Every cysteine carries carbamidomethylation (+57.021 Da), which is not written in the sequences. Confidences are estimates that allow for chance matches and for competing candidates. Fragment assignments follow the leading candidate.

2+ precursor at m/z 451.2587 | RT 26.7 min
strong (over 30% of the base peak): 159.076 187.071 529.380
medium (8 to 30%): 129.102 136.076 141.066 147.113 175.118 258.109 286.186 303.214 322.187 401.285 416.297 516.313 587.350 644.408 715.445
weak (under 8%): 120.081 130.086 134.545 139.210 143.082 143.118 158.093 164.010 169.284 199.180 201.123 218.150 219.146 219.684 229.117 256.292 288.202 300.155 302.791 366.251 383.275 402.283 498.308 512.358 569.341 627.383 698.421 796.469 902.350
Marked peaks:
  129.102 y1-H2O
  130.086 y1-NH3
  143.082 AA internal
  147.113 y1
  159.076 a2
  187.071 b2
  201.123 DL-CO internal
  229.117 DL internal
  258.109 b3
  286.186 y2-NH3
  300.155 ADL internal
  303.214 y2
  383.275 LLR internal
  416.297 y3
  512.358 y4-NH3
  529.380 y4
  627.383 y5-NH3
  644.408 y5
  698.421 y6-NH3
  715.445 y6
Likeliest peptide: DAADLLRK, 99%
Mods: none; Precursor mass error: -0.0 ppm; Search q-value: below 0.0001; Protein match: Alkyl hydroperoxide reductase C (ahpC, B4ETU3); Residues: 144-151; Species: Proteus mirabilis; Precursor neutral mass: 900.503 Da; Residues whose order the peaks leave open: D1-A2

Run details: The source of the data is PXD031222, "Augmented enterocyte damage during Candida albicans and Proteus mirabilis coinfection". The study's record names Candida albicans and Proteus mirabilis HI4320. Cleavage enzyme: trypsin. The peptides were measured on Q Exactive HF.